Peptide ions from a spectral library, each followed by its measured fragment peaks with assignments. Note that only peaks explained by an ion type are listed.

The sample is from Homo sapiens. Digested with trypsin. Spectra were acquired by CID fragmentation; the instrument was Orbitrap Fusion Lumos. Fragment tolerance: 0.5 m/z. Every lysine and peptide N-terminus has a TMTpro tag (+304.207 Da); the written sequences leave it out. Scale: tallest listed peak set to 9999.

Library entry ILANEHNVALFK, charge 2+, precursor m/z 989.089
390.3; 2243 "a1"
418.3; 5561 "b1"
451.3; 7646 "y1"
531.5; 5595 "b2"
598.5; 8031 "y2"
602.5; 2315 "b3"
634.1; 2148 "b9²⁺"
711.5; 5722 "y3"
712.5; 1398 "y3 isotope"
716.5; 2666 "b4"
780.6; 2010 "y11²⁺"
782.6; 9999 "y4"
783.5; 2087 "y4 isotope"
845.5; 5551 "b5"
846.5; 2018 "b5 isotope"
881.6; 3613 "y5"
954.6; 1741 "a6"
980.4; 9687 "precursor-H2O²⁺"
995.6; 1628 "y6"
1096.6; 5151 "b7"
1097.5; 2219 "b7 isotope"
1132.7; 5600 "y7"
1133.8; 1737 "y7 isotope"
1167.7; 1496 "a8"
1195.7; 6928 "b8"
1196.7; 3271 "b8 isotope"
1261.7; 1920 "y8"
1266.7; 7802 "b9"
1267.7; 2724 "b9 isotope"
1375.8; 4340 "y9"
1379.8; 7192 "b10"
1380.8; 3283 "b10 isotope"
1446.8; 3713 "y10"
1447.8; 2005 "y10 isotope"
1526.9; 7353 "b11"
1527.9; 3300 "b11 isotope"
1559.9; 6708 "y11"
1560.9; 4104 "y11 isotope"
Probability correct: 0.99